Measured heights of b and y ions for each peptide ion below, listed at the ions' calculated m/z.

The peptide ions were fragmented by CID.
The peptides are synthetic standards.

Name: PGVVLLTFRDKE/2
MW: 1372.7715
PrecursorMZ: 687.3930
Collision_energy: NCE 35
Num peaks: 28
254.150 25 b3
276.155 5 y2
353.218 26 b4
391.182 5 y3
398.203 2 y6++
454.745 2 y7++
466.302 30 b5
492.305 4 b9++
511.287 3 y8++
547.283 24 y4
549.819 9 b10++
560.822 11 y9++
579.386 27 b6
610.356 12 y10++
613.866 100 b11++
638.867 18 y11++
680.434 1 b7
694.352 15 y5
795.400 78 y6
827.503 3 b8
908.484 78 y7
983.604 14 b9
1021.568 50 y8
1098.631 25 b10
1120.636 19 y9
1219.704 2 y10
1226.726 4 b11
1276.726 1 y11

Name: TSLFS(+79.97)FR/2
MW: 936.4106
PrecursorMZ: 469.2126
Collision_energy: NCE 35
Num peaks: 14
175.119 10 y1
189.087 45 b2
302.171 11 b3
318.631 2 y4++
322.187 29 y2
375.173 67 y5++
418.689 17 y6++
449.239 18 b4
489.186 35 y3
616.238 3 b5
636.254 73 y4
749.338 100 y5
763.306 2 b6
836.370 6 y6

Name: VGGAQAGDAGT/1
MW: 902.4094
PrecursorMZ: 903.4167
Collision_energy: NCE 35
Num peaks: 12
285.156 1 b4
413.214 7 b5
484.251 25 b6
491.210 16 y6
541.273 12 b7
619.268 24 y7
656.300 79 b8
690.305 5 y8
727.337 100 b9
747.327 16 y9
784.358 50 b10
804.348 5 y10

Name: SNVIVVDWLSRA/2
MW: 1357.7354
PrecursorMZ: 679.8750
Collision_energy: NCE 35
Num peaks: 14
301.151 7 b3
333.188 7 y3
414.235 7 b4
513.303 11 b5
579.338 7 y10++
612.372 22 b6
632.352 7 y5
635.351 100 b11++
747.378 11 y6
846.447 15 y7
945.515 11 y8
1026.562 22 b9
1058.599 7 y9
1113.594 7 b10